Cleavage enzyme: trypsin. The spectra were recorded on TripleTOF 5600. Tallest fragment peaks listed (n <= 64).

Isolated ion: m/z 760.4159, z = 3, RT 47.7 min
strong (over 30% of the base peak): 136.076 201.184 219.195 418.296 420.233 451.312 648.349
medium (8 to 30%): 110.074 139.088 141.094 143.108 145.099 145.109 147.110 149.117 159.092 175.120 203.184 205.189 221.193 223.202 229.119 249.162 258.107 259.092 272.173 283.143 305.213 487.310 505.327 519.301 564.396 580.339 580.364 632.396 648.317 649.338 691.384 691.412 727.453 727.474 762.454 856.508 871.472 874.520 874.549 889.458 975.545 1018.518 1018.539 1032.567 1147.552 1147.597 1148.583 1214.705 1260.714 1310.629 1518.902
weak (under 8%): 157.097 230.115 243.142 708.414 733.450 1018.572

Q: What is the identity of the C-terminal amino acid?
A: K, lysine.

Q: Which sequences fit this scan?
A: (+304.21)-LSPESAEEYIEYLK(+304.21) [high] or (+304.21)-DVELLTGLDFYQEK(+304.21) picked at isotope +1 [very low]
More than one sequence is compatible with the scan.

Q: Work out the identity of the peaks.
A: y1 = 451.312, y2 = 564.396, y3 = 727.474, y4 = 856.508, b1 = 418.296, b2 = 505.327, b7 = 1018.539, b8 = 1147.597, b9 = 1310.629, b2-H2O = 487.310, b6-H2O = 871.472, immonium Y = 136.076, whole tag = 305.213

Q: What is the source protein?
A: Pre-mRNA-splicing factor SYF1 (XAB2, A0ABI8ACN3), residues 175 to 188.

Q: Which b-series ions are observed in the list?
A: b1, b2, b7, b8 and b9.

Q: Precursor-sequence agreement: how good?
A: The theoretical value, m/z 760.4137, yields a relative error of +2.8 ppm.

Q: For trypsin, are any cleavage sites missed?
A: Zero missed sites.